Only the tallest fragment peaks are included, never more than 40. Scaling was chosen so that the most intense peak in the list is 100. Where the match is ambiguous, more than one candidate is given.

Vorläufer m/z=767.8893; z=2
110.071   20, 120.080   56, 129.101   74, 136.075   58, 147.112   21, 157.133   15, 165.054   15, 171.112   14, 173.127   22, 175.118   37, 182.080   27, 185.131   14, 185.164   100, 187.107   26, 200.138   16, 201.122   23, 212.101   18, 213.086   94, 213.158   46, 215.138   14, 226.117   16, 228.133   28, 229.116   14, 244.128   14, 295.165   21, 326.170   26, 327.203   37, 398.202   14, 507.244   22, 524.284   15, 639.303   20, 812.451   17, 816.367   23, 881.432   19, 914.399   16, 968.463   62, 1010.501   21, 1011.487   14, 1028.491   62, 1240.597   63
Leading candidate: VINLDKESEPDIY
Probability correct: 0.99
Lower-ranked matches: -
PTMs: none; Elemental formula: C68H107N15O25; Precursor error: +5.1 ppm; Matched intensity: 37%; Backbone bonds with an ion: 6 of 12; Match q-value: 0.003; Neutral mass: 1533.764 Da; Specificity: one end was not made by the enzyme; Order not fixed by the main ion series: V1-I2, L4-E7, S8-E9, P10-D11
Assignments:
136.08,imm(Y)
182.08,y1
185.16,a2
213.16,b2
295.17,y2
326.17,internal PDI
327.20,b3
507.24,y4
812.45,b7
1010.50,b9-H2O
1011.49,b9-NH3
1240.60,b11

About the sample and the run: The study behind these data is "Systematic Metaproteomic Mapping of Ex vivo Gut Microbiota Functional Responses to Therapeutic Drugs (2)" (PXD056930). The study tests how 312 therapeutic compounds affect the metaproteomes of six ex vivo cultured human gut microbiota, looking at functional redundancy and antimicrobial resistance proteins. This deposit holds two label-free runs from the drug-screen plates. Sample details: organism: human gut metagenome; material: feces (ex vivo cultured gut microbiota). Enzyme used for proteolysis: trypsin. These are HCD spectra acquired on Orbitrap Exploris 480.